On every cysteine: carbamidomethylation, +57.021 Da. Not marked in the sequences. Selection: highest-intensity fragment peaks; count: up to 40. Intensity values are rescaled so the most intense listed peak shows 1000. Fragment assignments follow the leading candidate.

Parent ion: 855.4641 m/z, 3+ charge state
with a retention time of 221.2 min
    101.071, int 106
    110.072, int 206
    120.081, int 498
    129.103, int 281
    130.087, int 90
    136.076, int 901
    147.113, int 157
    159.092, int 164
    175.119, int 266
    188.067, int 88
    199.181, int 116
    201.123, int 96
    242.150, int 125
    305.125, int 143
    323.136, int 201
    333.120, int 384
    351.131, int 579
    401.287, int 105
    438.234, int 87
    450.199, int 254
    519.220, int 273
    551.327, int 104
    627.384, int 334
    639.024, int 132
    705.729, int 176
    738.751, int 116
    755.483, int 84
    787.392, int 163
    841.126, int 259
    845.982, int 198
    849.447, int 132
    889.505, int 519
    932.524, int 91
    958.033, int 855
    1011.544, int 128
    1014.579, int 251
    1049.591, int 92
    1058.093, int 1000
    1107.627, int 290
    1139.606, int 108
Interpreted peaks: 1058.093 -> y18²⁺, 136.076 -> immonium Y, 958.033 -> y16²⁺, 351.131 -> b3, 889.505 -> y15²⁺, 120.081 -> immonium F, 333.120 -> b3-H2O, 627.384 -> y5, 1107.627 -> y19²⁺, 519.220 -> b5-H2O, 175.119 -> y1, 450.199 -> b4, 1014.579 -> y17²⁺, 110.072 -> immonium H, 323.136 -> a3, 845.982 -> y14²⁺, 738.751 -> y19³⁺, 401.287 -> y3, 201.123 -> int(SI), 188.067 -> b2, 755.483 -> y6
Call: [Carbamyl]-GSYVSIHSSGFRDFLLKPELLR
Est. probability: 99%
Lower-ranked matches: none in contention
Precursor error: +6.1 ppm
Intensity explained: 74%
Observed mass: 2563.370 Da

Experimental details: The sample was prepared from Homo sapiens. Recorded for this sample: material: cell line; strain: SNU119. For digestion, trypsin was used. Spectra were acquired by HCD fragmentation.